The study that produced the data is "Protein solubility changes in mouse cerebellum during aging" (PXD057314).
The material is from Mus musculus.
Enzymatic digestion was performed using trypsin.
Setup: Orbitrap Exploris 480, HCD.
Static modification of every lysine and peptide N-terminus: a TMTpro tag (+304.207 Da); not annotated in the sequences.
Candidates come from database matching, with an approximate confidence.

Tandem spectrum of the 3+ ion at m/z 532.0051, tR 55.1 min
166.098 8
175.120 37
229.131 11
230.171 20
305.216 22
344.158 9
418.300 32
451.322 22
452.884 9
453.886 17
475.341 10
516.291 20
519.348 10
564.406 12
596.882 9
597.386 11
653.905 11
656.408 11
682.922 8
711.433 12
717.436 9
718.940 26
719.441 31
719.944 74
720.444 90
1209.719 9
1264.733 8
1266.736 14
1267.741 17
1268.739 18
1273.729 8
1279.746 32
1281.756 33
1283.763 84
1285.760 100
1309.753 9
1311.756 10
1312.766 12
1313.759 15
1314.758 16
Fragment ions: 175.120: y1 +R, 516.291: y4 +NNL, 418.300: b1 +L, 475.341: b3++ +VK, 596.882: b5++ +EN, 653.905: b6++ +N, 305.216: tag ion, 597.386: b5++ isotope
Proposed sequence: LVKENNLR (confidence 0.90)
Calculated monoisotopic mass: 1592.9859 Da; Precursor mass error: +4.7 ppm; Matched intensity: 17%; Bonds covered: 6 of 7; Neutral mass: 1592.993 Da; Stretches of unproven order: V2-K3